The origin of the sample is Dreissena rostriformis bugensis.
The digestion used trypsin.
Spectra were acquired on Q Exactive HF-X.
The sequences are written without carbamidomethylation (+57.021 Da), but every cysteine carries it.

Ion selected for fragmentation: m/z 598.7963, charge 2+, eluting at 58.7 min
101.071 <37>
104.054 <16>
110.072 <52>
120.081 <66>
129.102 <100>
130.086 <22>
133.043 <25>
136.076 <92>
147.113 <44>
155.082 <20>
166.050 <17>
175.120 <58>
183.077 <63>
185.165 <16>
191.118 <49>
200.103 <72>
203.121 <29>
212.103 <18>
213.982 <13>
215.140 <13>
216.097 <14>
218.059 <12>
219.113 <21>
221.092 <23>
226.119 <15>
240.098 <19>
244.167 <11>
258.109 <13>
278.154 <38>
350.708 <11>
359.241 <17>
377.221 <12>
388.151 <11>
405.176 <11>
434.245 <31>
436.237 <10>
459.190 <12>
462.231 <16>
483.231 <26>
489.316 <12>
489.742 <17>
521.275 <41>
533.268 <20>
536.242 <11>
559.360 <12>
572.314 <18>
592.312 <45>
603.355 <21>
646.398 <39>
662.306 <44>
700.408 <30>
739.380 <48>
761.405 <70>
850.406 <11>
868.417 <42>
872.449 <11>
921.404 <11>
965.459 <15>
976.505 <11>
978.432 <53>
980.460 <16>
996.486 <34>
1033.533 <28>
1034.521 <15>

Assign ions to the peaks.
136.076 imm. Y, 761.405 y7, 175.120 y1, 646.398 y6, 101.071 imm. Q, 1033.533 y10, 221.092 b2, 359.241 y3, 559.360 y5, 872.449 y8-NH3, 388.151 int GSQD, 976.505 y9, 436.237 y8-H2O++

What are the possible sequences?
{"YGSQDSSIALR": "99%"}